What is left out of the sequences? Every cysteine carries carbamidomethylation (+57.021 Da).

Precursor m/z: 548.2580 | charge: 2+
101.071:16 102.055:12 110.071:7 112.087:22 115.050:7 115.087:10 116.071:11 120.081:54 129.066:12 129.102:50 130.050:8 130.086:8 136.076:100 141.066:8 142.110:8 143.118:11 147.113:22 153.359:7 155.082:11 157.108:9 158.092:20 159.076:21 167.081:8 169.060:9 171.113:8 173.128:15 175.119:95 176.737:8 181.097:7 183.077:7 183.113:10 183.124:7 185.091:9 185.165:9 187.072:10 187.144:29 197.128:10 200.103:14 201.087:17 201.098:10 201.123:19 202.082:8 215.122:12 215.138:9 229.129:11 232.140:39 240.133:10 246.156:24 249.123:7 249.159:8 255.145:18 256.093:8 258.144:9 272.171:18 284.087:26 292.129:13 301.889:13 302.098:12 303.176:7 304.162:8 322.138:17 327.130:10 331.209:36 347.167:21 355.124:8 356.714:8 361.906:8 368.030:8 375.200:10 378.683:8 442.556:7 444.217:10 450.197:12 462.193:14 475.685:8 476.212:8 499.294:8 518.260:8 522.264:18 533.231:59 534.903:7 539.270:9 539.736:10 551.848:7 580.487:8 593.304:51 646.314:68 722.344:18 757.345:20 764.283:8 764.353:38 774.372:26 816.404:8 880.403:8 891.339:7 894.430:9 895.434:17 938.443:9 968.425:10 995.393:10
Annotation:
m/z 175.119: y1 +R
m/z 232.140: y2 +G
m/z 347.167: y3 +D
m/z 462.193: y4 +D
m/z 533.231: y5 +A
m/z 646.314: y6 +L
m/z 774.372: y7 +Q
m/z 159.076: b2 +TG
m/z 322.138: b3 +Y
m/z 450.197: b4 +Q
m/z 157.108: y1-18
m/z 158.092: y1-17
m/z 757.345: y7-17
m/z 378.683: y7-18(2+)
m/z 141.066: b2-18
m/z 302.098: internal-ADD
m/z 101.071: imm. Q
m/z 112.087: imm. R-17
m/z 136.076: imm. Y
Sequence: TGYQLADDGR [very strong]
Chemical formula: C45H70N14O18 | Calculated monoisotopic mass: 1094.4993 Da | Error: +2.0 ppm | Cleavages seen: 8 of 9 | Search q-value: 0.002 | Taxon: Stylophora pistillata | Measured neutral mass: 1094.501 Da | Residues the ladder does not order: T1-G2

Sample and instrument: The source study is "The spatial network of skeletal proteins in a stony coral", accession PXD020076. The sample comes from Stylophora pistillata. Recorded for this sample: material: skeleton (cleaned skeletal powder); treatment: BS3 cross-linking; extract: EDTA-insoluble skeletal organic matrix. The sample was digested using trypsin. Which instrument? Q Exactive HF.